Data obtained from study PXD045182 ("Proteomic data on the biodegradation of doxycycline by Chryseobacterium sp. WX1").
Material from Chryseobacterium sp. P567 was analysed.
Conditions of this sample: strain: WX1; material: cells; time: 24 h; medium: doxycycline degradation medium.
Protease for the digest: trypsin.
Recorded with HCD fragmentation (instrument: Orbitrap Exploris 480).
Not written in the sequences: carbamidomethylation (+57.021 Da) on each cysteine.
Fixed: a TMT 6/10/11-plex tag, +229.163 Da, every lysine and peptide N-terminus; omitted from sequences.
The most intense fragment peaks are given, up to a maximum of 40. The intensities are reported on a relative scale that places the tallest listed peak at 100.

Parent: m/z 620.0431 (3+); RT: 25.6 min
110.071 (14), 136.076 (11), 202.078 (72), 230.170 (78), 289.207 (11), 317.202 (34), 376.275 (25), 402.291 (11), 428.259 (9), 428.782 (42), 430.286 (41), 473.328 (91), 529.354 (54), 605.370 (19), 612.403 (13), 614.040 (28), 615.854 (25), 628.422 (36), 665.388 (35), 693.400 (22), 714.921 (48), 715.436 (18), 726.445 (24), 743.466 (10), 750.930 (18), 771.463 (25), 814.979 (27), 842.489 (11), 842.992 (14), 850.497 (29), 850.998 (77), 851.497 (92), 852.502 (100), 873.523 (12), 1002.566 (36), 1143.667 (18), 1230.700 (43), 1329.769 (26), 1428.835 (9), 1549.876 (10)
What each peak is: {"y1 +K": 376.275, "y2 +P": 473.328, "y4 +NR": 743.466, "y5 2+ +I": 428.782, "y8 +GTE": 1143.667, "y9 +S": 1230.700, "y9 2+": 615.854, "y10 +V": 1329.769, "y10 2+": 665.388, "y11 +V": 1428.835, "y11 2+": 714.921, "y12 2+ +I": 771.463, "b1 +S": 317.202, "b2 +I": 430.286, "b3 +V": 529.354, "b4 +V": 628.422, "b7 +SGT": 873.523, "b8 +E": 1002.566, "b11 2+ +INR": 693.400, "y3-NH3": 612.403, "y4-NH3": 726.445, "a1": 289.207, "a2": 402.291, "p-H2O 3+": 614.040, "intact tag": 230.170}
Peptide candidates: {"SIVVSGTEINRPK": "99%"}
Elemental formula: C76[13C]8H146N20[15N]2O24; Precursor error: -0.8 ppm; Matched intensity: 61%; Bond coverage: 10 of 12; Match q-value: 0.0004; Precursor neutral mass: 1857.107 Da; Cleavage: one end was not made by the enzyme; Residues whose order the peaks leave open: G6-T7, N10-R11